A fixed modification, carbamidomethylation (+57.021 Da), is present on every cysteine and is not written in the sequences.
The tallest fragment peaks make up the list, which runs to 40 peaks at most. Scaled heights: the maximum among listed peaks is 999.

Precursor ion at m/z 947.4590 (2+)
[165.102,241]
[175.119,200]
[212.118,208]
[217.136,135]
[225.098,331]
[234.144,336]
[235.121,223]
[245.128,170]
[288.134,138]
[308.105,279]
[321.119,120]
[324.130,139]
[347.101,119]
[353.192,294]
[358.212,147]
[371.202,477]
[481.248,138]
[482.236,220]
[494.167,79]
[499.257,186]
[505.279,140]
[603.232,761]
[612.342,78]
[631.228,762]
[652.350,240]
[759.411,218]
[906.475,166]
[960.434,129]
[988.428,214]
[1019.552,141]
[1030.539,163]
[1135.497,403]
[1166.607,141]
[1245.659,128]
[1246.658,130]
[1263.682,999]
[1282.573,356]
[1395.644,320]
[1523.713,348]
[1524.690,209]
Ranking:
* FCADHPFLFFIQHSK | high, 99%
PTMs: only the fixed ones; Calculated monoisotopic mass: 1892.9032 Da; Error: +0.1 ppm; Intensity explained: 83%; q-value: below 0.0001; Organism: Homo sapiens; Order not fixed by the main ion series: F1-C2, A3-D4, P6-F7, S14-K15
Identified fragments:
m/z 234.144: y2+
m/z 371.202: y3+
m/z 499.257: y4+
m/z 612.342: y5+
m/z 759.411: y6+
m/z 906.475: y7+
m/z 1019.552: y8+
m/z 1263.682: y10+
m/z 308.105: b2+
m/z 494.167: b4+
m/z 631.228: b5+
m/z 988.428: b8+
m/z 1135.497: b9+
m/z 1282.573: b10+
m/z 1395.644: b11+
m/z 1523.713: b12+
m/z 353.192: y3-H2O+
m/z 481.248: y4-H2O+
m/z 482.236: y4-NH3+
m/z 1245.659: y10-H2O+
m/z 1246.658: y10-NH3+
m/z 603.232: a5+
m/z 960.434: a8+
m/z 225.098: int. HS
m/z 245.128: int. PF
m/z 324.130: int. ADH
m/z 347.101: int. CAD
m/z 358.212: int. PFL
m/z 505.279: int. PFLF
m/z 652.350: int. PFLFF

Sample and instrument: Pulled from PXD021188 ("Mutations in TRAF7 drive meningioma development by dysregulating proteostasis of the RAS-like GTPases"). The sample under study is from Homo sapiens. Experimental condition: material: primary meningeal cells; extract: tryptic digest, total proteome. The proteins were cleaved with trypsin. Source instrument: Q Exactive HF.